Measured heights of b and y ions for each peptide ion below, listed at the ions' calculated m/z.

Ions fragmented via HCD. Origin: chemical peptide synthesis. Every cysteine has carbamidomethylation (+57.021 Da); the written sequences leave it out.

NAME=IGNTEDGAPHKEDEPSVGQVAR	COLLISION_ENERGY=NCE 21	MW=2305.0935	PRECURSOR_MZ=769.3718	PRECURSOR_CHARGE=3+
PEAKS
1493.650 0.08 (b14)
1186.570 0.06 (y11)
1097.012 0.15 (y21++)
1068.501 0.08 (y20++)
1066.498 0.04 (b21++)
1057.527 0.07 (y10)
1011.480 0.15 (y19++)
992.443 0.03 (b10)
981.445 0.04 (b19++)
960.956 0.30 (y18++)
942.500 0.12 (y9)
896.435 0.37 (y17++)
888.905 0.12 (b17++)
838.921 0.42 (y16++)
813.458 0.58 (y8)
795.855 0.07 (b15++)
774.892 0.69 (y14++)
758.332 0.16 (b8)
747.329 1.00 (b14++)
726.365 0.06 (y13++)
716.405 0.06 (y7)
682.807 0.31 (b13++)
657.836 0.12 (y12++)
630.273 0.19 (b6)
629.373 0.05 (y6)
625.294 0.09 (b12++)
560.773 0.06 (b11++)
530.305 0.17 (y5)
515.246 0.11 (b5)
471.754 0.03 (y9++)
407.233 0.35 (y8++)
386.203 0.09 (b4)
345.224 0.02 (y3)
285.156 0.09 (b3)
175.119 0.03 (y1)
171.113 0.04 (b2)

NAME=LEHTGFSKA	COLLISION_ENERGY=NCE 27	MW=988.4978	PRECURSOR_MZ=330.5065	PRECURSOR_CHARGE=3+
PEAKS
610.320 1.00 (y6)
509.272 0.63 (y5)
452.250 0.25 (y4)
438.714 0.69 (y8++)
380.193 0.27 (b3)
374.193 0.50 (y7++)
305.182 0.58 (y3)
243.134 0.24 (b2)
218.150 0.50 (y2)
190.600 0.08 (b3++)

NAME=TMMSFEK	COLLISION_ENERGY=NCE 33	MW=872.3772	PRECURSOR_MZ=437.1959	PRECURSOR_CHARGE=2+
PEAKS
772.337 0.21 (y6)
641.296 1.00 (y5)
510.256 0.37 (y4)
423.224 0.20 (y3)
276.155 0.23 (y2)
233.095 0.24 (b2)
147.113 0.60 (y1)

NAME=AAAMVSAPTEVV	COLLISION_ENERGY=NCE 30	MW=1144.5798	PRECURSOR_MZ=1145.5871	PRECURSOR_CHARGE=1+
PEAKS
929.440 0.03 (b10)
615.335 0.17 (y6)
602.297 0.16 (b7)
544.298 1.00 (y5)
531.260 0.16 (b6)
444.228 0.15 (b5)
346.197 0.07 (y3)
345.159 0.26 (b4)
217.155 0.05 (y2)
214.119 0.24 (b3)
118.086 0.04 (y1)

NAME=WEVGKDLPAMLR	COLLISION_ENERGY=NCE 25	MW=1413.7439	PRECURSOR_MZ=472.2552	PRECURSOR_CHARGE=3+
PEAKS
1000.561 0.02 (y9)
828.425 0.09 (b7)
815.444 0.22 (y7)
715.341 0.08 (b6)
700.417 0.13 (y6)
614.840 0.44 (y11++)
600.314 0.02 (b5)
587.333 1.00 (y5)
550.318 0.71 (y10++)
500.784 0.27 (y9++)
490.281 0.32 (y4)
472.273 0.37 (y8++)
463.243 0.04 (b8++)
419.243 0.21 (y3)
415.198 0.04 (b3)
414.716 0.03 (b7++)
358.174 0.01 (b6++)
350.712 0.02 (y6++)
316.129 0.24 (b2)
294.170 0.77 (y5++)
288.203 0.05 (y2)
210.125 0.02 (y3++)
175.119 0.07 (y1)